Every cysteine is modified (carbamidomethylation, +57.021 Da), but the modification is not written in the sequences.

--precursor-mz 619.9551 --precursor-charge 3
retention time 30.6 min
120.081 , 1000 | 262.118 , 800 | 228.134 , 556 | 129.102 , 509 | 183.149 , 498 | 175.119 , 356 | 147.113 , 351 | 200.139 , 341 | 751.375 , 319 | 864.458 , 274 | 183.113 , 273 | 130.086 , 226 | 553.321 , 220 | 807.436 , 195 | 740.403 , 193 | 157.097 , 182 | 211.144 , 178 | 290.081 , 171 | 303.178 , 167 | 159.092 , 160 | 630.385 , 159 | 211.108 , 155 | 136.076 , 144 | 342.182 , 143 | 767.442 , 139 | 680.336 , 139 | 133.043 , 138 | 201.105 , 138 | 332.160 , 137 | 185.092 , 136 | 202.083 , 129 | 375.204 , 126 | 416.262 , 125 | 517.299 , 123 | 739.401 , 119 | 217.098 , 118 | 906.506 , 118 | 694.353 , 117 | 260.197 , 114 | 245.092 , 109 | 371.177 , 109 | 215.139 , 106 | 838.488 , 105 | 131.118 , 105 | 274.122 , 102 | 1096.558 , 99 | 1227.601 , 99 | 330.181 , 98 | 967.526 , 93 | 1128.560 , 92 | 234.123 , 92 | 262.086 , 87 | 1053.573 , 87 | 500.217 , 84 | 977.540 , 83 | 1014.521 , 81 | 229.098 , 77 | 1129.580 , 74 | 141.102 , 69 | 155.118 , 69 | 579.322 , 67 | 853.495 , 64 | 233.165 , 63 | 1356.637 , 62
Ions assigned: y1-H2O 129.102, y1 147.113, y1-NH3 130.086, y5 630.385, b3 342.182, y6 767.442, Imm-C(cam) 133.043, a2 201.105, y4 517.299, y2 260.197, y7 838.488, y9 1096.558, y10 1227.601, y8 967.526, b2 229.098, y11 1356.637
Likeliest peptide: MPLCEMEEAHLEQLK
Estimated probability: 99%
Chemical formula: C78H128N20O26S3
Bonds covered: 12 of 14
Neutral mass: 1856.843 Da
Order not fixed by the main ion series: M1-P2, E12-Q13

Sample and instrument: Digestion of the proteins employed trypsin. Mass spectrometer: Q Exactive HF. Fragmentation method: HCD.